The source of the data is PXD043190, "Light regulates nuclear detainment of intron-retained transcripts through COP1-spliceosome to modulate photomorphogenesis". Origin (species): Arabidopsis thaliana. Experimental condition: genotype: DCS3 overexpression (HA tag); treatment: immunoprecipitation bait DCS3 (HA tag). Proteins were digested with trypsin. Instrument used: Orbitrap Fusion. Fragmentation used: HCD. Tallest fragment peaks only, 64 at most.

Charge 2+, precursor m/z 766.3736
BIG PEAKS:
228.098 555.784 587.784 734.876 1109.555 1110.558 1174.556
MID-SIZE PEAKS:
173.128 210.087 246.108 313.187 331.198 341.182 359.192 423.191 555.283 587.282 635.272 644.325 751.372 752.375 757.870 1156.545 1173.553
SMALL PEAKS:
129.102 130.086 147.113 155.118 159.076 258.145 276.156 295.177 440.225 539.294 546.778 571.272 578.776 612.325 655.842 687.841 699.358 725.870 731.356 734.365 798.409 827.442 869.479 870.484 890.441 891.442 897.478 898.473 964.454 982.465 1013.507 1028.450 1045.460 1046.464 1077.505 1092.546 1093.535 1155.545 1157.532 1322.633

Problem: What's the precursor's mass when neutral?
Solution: The calculation (m/z − 1.00728) × 2 returns 1530.733 Da.

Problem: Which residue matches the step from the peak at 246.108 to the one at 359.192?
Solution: The two peaks differ by 113.084; this matches leucine or isoleucine (L/I), residue mass 113.084.

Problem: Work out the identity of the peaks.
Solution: 147.113 -> y1+ +K | 276.156 -> y2+ +E | 423.191 -> y3+ +M[Oxidation] | 635.272 -> y5+ +PD | 890.441 -> y7+ +RV | 1173.553 -> y10+ +PAD | 587.282 -> y10++ | 159.076 -> b2+ +AS | 246.108 -> b3+ +S | 359.192 -> b4+ +I | 798.409 -> b8+ | 897.478 -> b9+ +V | 1109.555 -> b11+ +PD | 555.283 -> b11++ | 129.102 -> y1-H2O+ | 130.086 -> y1-NH3+ | 258.145 -> y2-H2O+ | 571.272 -> y5-CH4SO+ | 1155.545 -> y10-H2O+ | 228.098 -> b3-H2O+ | 341.182 -> b4-H2O+ | 331.198 -> a4+ | 869.479 -> a9+ | 440.225 -> int(PADR) | 539.294 -> int(PADRV)

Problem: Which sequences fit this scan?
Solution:
  ASSIPADRVPDM[Oxidation]EK 99%